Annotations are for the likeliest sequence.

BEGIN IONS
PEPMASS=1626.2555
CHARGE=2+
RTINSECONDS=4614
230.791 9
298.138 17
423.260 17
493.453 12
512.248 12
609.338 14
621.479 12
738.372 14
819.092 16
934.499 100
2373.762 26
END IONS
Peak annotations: 423.260 (y3) | 609.338 (y4) | 738.372 (y5) | 934.499 (y7) | 298.138 (b3-H2O) | 512.248 (internal PVEW)
Candidate sequences:
1. DVTVTAGETATFDC(cam)ELSYEDIPVEWYLK [60%]
Observed mass: 3250.496 Da

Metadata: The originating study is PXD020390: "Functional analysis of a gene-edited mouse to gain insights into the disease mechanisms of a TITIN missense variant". Sample origin: Mus musculus. Sample conditions: material: heart. Digestion enzyme: trypsin. The experiment used Q Exactive as its mass spectrometer.